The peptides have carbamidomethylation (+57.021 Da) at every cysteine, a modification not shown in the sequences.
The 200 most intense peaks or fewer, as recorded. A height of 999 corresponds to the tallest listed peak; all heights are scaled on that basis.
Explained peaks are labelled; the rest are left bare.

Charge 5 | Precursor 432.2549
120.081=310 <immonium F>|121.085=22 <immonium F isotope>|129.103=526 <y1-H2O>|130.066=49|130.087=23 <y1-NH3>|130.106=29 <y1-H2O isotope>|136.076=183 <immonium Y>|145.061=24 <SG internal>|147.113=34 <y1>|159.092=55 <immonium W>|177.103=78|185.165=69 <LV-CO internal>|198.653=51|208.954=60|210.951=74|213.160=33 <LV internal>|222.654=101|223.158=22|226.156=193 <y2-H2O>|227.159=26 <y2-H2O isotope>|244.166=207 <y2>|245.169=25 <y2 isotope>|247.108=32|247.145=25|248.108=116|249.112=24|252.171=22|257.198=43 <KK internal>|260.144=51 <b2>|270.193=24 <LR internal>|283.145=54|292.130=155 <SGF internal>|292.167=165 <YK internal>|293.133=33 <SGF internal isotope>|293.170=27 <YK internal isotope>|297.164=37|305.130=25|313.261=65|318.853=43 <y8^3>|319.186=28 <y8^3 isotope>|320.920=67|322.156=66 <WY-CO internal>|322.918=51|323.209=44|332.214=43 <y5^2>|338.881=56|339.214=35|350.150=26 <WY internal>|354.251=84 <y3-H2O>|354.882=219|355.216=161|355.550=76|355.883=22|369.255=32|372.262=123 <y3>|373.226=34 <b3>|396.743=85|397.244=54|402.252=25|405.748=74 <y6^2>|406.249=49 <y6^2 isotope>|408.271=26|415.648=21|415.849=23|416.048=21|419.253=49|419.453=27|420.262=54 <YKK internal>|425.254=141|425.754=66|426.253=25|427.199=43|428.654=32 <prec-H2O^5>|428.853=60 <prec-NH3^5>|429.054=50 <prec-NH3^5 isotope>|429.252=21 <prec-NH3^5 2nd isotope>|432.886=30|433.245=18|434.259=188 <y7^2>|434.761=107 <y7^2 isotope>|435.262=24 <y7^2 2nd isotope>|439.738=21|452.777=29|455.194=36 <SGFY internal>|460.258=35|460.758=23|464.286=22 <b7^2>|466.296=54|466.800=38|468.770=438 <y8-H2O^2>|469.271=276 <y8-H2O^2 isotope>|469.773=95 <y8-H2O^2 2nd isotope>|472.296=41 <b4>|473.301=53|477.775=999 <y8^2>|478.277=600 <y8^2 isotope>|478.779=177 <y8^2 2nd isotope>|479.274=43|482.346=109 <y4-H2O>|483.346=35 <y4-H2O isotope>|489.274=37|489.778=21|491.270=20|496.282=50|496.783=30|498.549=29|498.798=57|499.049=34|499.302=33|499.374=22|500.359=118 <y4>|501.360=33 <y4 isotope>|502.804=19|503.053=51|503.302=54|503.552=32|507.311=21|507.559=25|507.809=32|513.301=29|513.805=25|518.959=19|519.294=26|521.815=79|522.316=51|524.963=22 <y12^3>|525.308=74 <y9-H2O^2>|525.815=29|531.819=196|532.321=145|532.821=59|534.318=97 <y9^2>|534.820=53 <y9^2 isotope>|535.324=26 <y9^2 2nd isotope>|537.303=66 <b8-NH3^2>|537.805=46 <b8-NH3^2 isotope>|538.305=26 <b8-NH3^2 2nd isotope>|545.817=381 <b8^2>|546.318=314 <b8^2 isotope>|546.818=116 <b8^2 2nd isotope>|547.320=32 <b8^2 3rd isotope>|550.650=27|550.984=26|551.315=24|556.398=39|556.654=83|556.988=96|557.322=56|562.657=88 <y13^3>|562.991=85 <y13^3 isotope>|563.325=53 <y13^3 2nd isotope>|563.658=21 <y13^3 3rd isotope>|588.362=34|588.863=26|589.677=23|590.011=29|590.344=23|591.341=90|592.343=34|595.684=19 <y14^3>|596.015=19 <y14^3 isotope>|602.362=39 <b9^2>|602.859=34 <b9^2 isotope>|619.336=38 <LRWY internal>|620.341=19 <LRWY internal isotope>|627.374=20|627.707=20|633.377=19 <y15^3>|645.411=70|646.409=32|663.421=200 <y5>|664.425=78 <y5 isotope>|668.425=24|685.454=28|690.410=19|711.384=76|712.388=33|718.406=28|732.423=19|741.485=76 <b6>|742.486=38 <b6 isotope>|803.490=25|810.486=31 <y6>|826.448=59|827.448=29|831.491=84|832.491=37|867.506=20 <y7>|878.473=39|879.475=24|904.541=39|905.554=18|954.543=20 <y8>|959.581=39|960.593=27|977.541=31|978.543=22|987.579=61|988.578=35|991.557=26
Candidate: MKLVLRWYLSGFYKKPK (99%)
Formula: C106H165N25O21S
Share of listed intensity explained: 61%
Bonds covered: 15 of 16
Source protein: Oxysterol-binding protein-related protein 5 (OSBPL5, Q9H0X9)
Protein positions: 426-442

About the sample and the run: Sample species: Homo sapiens. Protein cleavage by trypsin. Fragmentation = HCD.